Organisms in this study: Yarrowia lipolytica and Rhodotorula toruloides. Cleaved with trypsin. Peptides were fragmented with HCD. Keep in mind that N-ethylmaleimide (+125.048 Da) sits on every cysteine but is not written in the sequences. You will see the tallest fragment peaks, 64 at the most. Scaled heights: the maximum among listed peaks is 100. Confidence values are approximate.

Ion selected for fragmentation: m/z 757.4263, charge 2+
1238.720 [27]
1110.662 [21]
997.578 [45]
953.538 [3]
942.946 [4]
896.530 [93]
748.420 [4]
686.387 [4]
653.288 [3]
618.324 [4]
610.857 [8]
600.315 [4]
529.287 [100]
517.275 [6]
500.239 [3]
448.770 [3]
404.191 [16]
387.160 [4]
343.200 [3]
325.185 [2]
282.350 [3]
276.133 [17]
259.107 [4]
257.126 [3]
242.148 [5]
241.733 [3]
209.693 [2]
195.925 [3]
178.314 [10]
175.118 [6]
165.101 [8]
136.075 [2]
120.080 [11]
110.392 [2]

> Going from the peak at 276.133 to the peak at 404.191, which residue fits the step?
gap=128.058; residue=glutamine (Q); residue mass=128.059

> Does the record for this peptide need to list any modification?
None to report.

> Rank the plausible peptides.
FQQLTPIQQAAIR (99%)

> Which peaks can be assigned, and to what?
immonium F at 120.080, y1+ at 175.118, internal QL at 242.148, internal QQ at 257.126, b2-NH3+ at 259.107, b2+ at 276.133, b3+ at 404.191, y8++ at 448.770, b4+ at 517.275, b5-H2O+ at 600.315, y11-H2O++ at 610.857, b5+ at 618.324, y6+ at 686.387, precursor-H2O++ at 748.420, y8+ at 896.530, y9+ at 997.578, y10+ at 1110.662, y11+ at 1238.720

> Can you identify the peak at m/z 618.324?
m/z 618.324 = b5+; the first 5 residues (FQQLT), charge 1+.